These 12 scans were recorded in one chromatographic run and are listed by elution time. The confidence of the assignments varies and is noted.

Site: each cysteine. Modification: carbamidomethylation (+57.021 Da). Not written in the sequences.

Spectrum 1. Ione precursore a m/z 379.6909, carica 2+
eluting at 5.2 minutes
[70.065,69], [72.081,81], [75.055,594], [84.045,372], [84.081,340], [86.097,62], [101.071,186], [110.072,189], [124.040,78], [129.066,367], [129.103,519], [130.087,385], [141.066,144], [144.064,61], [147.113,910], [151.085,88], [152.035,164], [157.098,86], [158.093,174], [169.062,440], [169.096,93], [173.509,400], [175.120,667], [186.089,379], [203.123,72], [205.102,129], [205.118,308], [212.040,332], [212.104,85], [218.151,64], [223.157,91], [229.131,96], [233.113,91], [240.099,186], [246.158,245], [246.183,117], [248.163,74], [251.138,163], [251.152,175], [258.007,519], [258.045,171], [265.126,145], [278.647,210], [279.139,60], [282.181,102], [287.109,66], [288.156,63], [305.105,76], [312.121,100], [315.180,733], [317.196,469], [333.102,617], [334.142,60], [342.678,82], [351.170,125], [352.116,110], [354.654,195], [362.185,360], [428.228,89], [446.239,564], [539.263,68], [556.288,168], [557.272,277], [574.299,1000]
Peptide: [-17.0265]-QQAAETK
Confidence: strong, 85%
Runners-up: none of these [very weak, 15%]
Bonds covered: 3 of 6
Taxon: Saccharomyces cerevisiae
Peak identities: y1 (147.113), y2 (248.163), b2 (240.099), y1-H2O (129.103), y1-NH3 (130.087), y5-H2O^2 (251.138), a1 (84.045), a2 (212.104), K-NH3 immonium (84.081), Q immonium (101.071)

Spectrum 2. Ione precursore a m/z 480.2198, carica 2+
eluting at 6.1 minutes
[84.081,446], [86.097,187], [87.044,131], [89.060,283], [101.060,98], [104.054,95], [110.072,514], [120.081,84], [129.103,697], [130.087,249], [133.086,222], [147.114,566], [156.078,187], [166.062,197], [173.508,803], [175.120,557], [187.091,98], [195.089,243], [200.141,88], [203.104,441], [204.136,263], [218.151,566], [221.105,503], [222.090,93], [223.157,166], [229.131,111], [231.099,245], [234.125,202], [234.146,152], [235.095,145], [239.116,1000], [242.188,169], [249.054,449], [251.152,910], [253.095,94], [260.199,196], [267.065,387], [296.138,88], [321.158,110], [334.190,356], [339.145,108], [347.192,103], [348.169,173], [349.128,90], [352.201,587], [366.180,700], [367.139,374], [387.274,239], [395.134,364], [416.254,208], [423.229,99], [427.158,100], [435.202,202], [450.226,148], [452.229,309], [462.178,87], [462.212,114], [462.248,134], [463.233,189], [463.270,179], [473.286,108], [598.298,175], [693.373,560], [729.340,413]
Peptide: TEMGQHEK
Confidence: strong, 85%
Runners-up: none of these [very weak, 15%]
Bonds covered: 3 of 7
Taxon: Saccharomyces cerevisiae
Peak identities: y1 (147.114), y5 (598.298), y6 (729.340), b2 (231.099), y1-H2O (129.103), y1-NH3 (130.087), a2 (203.104), K-NH3 immonium (84.081), M immonium (104.054), H immonium (110.072)

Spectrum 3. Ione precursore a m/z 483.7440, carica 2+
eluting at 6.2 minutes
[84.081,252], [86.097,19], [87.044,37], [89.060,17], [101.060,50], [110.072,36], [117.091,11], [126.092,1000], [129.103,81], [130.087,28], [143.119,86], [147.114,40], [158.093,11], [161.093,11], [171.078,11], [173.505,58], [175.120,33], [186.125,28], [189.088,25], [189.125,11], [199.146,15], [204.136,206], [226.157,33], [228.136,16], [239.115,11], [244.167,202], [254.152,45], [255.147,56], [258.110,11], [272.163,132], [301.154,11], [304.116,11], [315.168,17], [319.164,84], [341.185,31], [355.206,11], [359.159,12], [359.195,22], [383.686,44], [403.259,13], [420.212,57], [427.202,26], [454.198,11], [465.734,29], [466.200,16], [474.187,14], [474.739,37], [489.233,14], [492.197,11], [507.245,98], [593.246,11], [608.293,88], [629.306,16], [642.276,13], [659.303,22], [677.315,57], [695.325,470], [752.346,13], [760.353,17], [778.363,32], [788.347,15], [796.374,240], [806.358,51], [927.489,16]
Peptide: KTEESSTGK
Confidence: strong, 90%
Bonds covered: 3 of 8
Taxon: Saccharomyces cerevisiae
Peak identities: y1 (147.114), y2 (204.136), y6 (608.293), b3 (359.195), y1-H2O (129.103), y1-NH3 (130.087), y2-H2O (186.125), b3-H2O (341.185), precursor-H2O^2 (474.739), K-NH3 immonium (84.081)

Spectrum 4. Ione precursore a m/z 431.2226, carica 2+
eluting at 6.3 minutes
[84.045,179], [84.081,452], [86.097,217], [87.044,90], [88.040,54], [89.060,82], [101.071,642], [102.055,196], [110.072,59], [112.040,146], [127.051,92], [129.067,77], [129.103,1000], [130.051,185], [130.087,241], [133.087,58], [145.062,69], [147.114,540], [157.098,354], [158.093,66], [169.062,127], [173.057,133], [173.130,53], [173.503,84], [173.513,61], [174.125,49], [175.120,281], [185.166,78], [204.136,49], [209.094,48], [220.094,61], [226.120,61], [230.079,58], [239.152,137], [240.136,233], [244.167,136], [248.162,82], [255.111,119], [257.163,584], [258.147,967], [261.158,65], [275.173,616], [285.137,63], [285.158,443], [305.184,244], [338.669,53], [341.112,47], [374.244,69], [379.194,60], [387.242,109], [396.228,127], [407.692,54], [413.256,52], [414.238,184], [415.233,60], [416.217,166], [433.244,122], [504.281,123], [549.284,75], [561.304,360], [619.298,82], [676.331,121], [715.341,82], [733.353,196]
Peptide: NKDDLEK
Confidence: strong, 90%
Bonds covered: 2 of 6
Taxon: Saccharomyces cerevisiae
Peak identities: y1 (147.114), y5 (619.298), y1-H2O (129.103), y1-NH3 (130.087), y2-H2O (258.147), b2-NH3 (226.120), b5-NH3^2 (285.137), E-H2O immonium (84.045), K-NH3 immonium (84.081), L/I immonium (86.097), D immonium (88.040), E immonium (102.055)

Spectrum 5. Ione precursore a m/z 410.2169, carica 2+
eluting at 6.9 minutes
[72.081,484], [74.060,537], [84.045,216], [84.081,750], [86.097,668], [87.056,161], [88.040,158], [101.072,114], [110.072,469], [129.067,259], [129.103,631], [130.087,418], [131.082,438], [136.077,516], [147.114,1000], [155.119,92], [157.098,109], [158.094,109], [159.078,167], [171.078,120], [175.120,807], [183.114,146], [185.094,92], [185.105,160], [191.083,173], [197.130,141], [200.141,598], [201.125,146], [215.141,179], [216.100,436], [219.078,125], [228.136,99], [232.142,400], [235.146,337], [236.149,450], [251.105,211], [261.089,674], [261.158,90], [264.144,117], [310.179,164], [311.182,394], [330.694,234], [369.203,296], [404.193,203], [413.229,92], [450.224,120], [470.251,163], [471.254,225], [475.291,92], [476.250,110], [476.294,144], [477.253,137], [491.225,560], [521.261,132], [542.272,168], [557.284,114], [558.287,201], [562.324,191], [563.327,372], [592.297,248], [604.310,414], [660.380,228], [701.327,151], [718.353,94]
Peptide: NLAASSEK
Confidence: very strong, 98%
Bonds covered: 4 of 7
Taxon: Saccharomyces cerevisiae
Peak identities: y1 (147.114), y4 (450.224), y5 (521.261), y6 (592.297), b2 (228.136), y1-H2O (129.103), y1-NH3 (130.087), a1 (87.056), a2 (200.141), E-H2O immonium (84.045), K-NH3 immonium (84.081), L/I immonium (86.097)

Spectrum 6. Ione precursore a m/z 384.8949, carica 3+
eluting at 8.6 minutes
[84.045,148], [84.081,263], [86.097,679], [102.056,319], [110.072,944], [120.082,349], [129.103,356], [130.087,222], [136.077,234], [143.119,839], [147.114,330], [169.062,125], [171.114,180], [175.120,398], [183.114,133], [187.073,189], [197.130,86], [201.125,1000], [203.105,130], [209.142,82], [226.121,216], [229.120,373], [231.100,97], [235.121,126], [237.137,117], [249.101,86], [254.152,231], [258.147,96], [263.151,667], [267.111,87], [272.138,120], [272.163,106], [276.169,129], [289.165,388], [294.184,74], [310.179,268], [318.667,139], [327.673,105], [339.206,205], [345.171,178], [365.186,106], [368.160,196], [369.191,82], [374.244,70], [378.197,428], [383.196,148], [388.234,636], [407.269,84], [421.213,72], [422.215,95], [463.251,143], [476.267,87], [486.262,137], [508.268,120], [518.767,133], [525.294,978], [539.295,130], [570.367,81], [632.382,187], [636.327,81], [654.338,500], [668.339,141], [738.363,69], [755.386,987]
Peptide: KEEVPPVVQK
Confidence: moderate, 80%
Runners-up: none of these [very weak, 20%]
Peak identities: y1 (147.114), y3 (374.244), y5 (570.367), b2 (258.147), b4 (486.262), y1-H2O (129.103), y1-NH3 (130.087), b4-NH3^2 (235.121), E-H2O immonium (84.045), K-NH3 immonium (84.081), E immonium (102.056)
Probably co-isolated: VEGITEHVNR (3+), giving y1 (175.120), b2 (229.120), y2 (289.165), y3 (388.234), y4 (525.294), y5 (654.338), y6 (755.386)

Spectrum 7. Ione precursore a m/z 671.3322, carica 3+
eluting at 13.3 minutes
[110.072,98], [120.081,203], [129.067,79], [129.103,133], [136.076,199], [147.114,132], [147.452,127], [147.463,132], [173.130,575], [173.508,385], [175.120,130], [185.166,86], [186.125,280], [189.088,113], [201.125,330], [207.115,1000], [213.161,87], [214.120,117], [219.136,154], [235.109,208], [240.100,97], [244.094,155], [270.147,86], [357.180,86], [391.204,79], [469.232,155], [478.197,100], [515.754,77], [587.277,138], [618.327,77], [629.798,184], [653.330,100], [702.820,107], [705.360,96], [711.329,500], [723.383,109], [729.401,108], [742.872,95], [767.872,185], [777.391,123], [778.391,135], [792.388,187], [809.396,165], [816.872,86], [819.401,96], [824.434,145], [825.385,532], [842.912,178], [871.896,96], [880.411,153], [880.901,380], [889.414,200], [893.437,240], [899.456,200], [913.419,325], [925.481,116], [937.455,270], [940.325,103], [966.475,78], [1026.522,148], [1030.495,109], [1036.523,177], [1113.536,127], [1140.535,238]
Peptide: EQNSEIVVSIGGGSAHDNAK
Confidence: weak, 60%
Runners-up: none of these [weak, 40%]
Peak identities: y1 (147.114), y10 (913.419), y12 (1113.536), b8 (899.456), y1-H2O (129.103), y2-NH3 (201.125), b2-H2O (240.100), b18-NH3^2 (889.414), H immonium (110.072)

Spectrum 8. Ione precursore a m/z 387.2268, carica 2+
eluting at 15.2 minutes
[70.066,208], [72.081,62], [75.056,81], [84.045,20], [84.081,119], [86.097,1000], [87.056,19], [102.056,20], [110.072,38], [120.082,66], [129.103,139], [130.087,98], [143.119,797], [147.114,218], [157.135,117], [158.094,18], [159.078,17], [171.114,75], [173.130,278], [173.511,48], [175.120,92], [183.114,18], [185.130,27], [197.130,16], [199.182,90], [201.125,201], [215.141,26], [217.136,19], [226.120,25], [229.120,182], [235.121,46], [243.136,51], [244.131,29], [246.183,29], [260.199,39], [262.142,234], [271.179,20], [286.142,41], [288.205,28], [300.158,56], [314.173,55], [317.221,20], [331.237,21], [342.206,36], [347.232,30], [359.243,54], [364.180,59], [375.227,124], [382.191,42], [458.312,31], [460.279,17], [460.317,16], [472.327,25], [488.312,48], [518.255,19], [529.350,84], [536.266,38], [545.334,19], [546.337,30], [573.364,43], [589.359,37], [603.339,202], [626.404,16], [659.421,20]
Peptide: GIDLLDK
Confidence: very strong, 98%
Bonds covered: 5 of 6
Taxon: Saccharomyces cerevisiae
Peak identities: y1 (147.114), y2 (262.142), y3 (375.227), y4 (488.312), y5 (603.339), b2 (171.114), b3 (286.142), y1-H2O (129.103), y1-NH3 (130.087), y2-H2O (244.131), a2 (143.119), ID-CO internal (201.125), ID internal (229.120), IDL internal (342.206), K-NH3 immonium (84.081), L/I immonium (86.097)

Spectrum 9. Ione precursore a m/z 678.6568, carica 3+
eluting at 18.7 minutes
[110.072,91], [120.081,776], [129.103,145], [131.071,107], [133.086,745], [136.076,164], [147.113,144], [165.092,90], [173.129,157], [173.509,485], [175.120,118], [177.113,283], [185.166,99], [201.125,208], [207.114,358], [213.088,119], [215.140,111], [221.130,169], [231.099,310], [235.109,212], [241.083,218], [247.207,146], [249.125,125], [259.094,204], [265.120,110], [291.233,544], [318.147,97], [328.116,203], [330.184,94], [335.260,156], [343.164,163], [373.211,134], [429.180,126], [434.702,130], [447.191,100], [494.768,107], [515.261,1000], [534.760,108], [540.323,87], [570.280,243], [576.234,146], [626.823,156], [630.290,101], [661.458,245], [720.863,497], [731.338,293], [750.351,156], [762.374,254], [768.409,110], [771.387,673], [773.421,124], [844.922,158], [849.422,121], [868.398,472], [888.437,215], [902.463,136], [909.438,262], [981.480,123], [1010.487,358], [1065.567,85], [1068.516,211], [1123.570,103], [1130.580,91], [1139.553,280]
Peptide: EESFTSTIASLHTDPNER
Confidence: very strong, 99%
Bonds covered: 13 of 17
Taxon: Saccharomyces cerevisiae
Peak identities: y1 (175.120), y4 (515.261), y5 (630.290), y6 (731.338), y7 (868.398), y7^2 (434.702), y8 (981.480), y9 (1068.516), y9^2 (534.760), y10 (1139.553), y10^2 (570.280), y11^2 (626.823), y13^2 (720.863), y14^2 (771.387), y15^2 (844.922), y16^2 (888.437), b2 (259.094), b2-H2O (241.083), b3-H2O (328.116), b5-H2O (576.234), a2 (231.099), SL-CO internal (173.129), SL internal (201.125), SF-CO internal (207.114), DP internal (213.088), TI internal (215.140), FT-CO internal (221.130), SF internal (235.109), FT internal (249.125), STIA internal (373.211), H immonium (110.072), F immonium (120.081)

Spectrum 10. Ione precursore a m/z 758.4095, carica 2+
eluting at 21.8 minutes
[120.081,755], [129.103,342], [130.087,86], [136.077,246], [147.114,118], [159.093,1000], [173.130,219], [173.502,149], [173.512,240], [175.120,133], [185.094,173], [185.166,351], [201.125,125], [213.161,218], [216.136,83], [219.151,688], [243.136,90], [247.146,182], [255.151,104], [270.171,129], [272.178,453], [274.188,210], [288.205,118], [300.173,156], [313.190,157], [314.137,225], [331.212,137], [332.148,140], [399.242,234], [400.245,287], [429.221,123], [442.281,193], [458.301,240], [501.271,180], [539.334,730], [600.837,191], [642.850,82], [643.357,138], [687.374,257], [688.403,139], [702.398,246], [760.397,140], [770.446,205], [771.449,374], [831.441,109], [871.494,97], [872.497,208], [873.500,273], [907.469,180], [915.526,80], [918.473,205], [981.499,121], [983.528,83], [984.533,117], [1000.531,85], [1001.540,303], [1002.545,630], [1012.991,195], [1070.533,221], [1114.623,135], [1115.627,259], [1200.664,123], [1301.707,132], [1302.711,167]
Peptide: SIDPTSNLSVLDVR
Confidence: strong, 90%
Bonds covered: 6 of 13
Taxon: Saccharomyces cerevisiae
Peak identities: y1 (175.120), y2 (274.188), y6 (688.403), y8 (915.526), y11 (1200.664), y11^2 (600.837), b2 (201.125), a2 (173.130)

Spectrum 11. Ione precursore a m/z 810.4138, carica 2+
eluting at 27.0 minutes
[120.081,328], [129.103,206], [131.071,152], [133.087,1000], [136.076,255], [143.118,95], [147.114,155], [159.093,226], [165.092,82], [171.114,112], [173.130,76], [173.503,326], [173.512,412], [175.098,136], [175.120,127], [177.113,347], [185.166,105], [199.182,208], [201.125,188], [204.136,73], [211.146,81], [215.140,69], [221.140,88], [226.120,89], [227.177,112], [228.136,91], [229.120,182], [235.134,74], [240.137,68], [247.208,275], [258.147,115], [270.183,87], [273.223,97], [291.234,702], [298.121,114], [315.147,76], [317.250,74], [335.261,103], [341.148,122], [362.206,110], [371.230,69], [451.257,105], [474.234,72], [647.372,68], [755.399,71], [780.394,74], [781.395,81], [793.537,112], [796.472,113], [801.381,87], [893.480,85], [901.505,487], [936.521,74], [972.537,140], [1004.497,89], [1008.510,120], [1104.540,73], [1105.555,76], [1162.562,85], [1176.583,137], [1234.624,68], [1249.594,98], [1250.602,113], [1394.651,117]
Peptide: GISISSAYSVMSYVR
Confidence: strong, 90%
Bonds covered: 6 of 14
Taxon: Saccharomyces cerevisiae
Peak identities: y1 (175.120), y8 (1004.497), y10 (1162.562), y11 (1249.594), b2 (171.114), b3 (258.147), b4 (371.230), b3-H2O (240.137), a2 (143.118), Y immonium (136.076), y11+i (1250.602)

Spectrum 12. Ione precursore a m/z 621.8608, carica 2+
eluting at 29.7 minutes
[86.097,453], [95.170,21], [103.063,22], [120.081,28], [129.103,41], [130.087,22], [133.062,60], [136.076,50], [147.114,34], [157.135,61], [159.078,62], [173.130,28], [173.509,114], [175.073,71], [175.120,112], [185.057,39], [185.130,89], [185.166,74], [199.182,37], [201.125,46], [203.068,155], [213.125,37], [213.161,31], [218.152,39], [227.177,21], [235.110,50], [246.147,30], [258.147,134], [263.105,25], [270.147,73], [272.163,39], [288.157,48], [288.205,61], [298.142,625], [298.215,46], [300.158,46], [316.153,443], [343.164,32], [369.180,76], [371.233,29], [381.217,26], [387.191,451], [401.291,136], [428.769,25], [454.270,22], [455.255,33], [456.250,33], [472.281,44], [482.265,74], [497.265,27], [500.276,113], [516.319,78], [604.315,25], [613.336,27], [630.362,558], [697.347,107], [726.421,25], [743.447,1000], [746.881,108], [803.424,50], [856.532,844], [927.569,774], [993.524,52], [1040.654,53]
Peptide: DSLALINDLLR
Confidence: very strong, 99%
Bonds covered: 9 of 10
Taxon: Saccharomyces cerevisiae
Peak identities: y1 (175.120), y2 (288.205), y3 (401.291), y4 (516.319), y5 (630.362), y6 (743.447), y7 (856.532), y7^2 (428.769), y8 (927.569), y9 (1040.654), b2 (203.068), b3 (316.153), b4 (387.191), b5 (500.276), y6-NH3 (726.421), b2-H2O (185.057), b3-H2O (298.142), b4-H2O (369.180), b5-H2O (482.265), a2 (175.073), a3 (288.157), a5 (472.281), LA-CO internal (157.135), SL-CO internal (173.130), LA internal (185.130), LI-CO internal (199.182), SL internal (201.125), LI internal (227.177), SLA internal (272.163), LAL internal (298.215), IND internal (343.164), LIND internal (456.250), L/I immonium (86.097)

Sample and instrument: Organism: Saccharomyces cerevisiae. Yeast OrthoRep populations carrying the Arabidopsis methionine synthases AtMS1 or AtMS2 were continuously evolved under rising selenomethionine in methionine-free medium. Label-free untargeted proteomics compared evolved with unevolved (starter) populations of each enzyme to assess target enzyme abundance and host methionine metabolic adaptation. Sample conditions: method: nano C18 LC, Orbitrap Fusion DDA, label-free. The peptides result from digestion with trypsin. Fragmentation by HCD.